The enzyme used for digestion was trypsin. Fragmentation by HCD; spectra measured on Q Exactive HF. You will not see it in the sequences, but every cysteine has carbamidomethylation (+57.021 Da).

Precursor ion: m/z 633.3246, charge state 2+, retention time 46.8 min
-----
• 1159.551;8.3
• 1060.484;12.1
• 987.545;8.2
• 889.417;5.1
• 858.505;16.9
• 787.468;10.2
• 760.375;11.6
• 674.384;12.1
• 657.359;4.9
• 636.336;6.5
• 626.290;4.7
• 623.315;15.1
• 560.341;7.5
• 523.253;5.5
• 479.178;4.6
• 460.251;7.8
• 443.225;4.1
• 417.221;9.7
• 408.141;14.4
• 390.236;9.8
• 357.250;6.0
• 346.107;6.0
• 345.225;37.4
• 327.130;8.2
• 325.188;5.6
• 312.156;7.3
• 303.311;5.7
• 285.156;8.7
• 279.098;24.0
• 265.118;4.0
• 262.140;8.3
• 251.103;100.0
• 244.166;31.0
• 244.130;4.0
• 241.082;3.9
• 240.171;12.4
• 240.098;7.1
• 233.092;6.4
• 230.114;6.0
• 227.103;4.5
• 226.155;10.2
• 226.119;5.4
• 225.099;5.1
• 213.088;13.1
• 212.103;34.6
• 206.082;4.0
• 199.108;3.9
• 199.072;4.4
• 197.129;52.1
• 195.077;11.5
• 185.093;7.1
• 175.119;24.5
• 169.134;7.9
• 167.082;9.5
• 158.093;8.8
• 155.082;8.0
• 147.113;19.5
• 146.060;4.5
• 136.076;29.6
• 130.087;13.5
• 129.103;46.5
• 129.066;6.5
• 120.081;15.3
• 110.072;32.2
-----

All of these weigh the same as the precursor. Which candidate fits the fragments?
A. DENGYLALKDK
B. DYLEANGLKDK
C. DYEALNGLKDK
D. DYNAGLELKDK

(C)

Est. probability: 99%
What each peak is: {"y1-H2O": 129.103, "y1-NH3": 130.087, "immonium Y": 136.076, "y1": 147.113, "y2-H2O": 244.130, "a2": 251.103, "y2": 262.140, "b2": 279.098, "int LNG": 285.156, "y3": 390.236, "b3": 408.141, "b4": 479.178, "y5": 560.341, "y6-NH3": 657.359, "y6": 674.384, "y7": 787.468, "y8": 858.505, "y9": 987.545}